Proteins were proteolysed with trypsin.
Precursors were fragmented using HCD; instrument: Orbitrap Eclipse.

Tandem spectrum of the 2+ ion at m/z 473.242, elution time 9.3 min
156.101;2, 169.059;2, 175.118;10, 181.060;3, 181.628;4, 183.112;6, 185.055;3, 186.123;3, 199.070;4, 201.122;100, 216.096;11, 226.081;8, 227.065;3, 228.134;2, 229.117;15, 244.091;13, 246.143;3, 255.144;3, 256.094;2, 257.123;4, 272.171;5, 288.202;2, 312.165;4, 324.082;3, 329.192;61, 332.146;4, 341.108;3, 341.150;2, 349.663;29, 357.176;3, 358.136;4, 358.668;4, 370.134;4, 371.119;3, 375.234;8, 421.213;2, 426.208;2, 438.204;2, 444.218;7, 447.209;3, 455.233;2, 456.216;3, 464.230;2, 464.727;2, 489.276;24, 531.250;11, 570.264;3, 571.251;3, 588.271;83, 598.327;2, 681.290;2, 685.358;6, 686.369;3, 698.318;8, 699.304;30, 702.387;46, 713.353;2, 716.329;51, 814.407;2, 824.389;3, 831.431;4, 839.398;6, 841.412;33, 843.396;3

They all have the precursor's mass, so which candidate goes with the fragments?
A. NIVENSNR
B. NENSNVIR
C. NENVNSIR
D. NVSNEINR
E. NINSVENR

The peptide is NENVNSIR (C). Counting the matched b and y ions gives 3 for A, 6 for B, 9 for C, 2 for D and 3 for E.

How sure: 0.99
Identified fragments: 175.118 [y1], 216.096 [a2], 226.081 [b2-H2O], 227.065 [b2-NH3], 244.091 [b2], 288.202 [y2], 341.108 [b3-NH3], 358.136 [b3], 375.234 [y3], 464.230 [precursor-H2O++], 464.727 [precursor-NH3++], 489.276 [y4], 571.251 [b5], 685.358 [y6-NH3], 702.387 [y6], 814.407 [y7-NH3], 831.431 [y7]
Probable second peptide in the scan: DLQGSDGPR/2 at m/z 472.72, with 229.117 [b2], 272.171 [y2], 329.192 [y3], 357.176 [b3], 444.218 [y4], 531.250 [y5], 588.271 [y6], 716.329 [y7]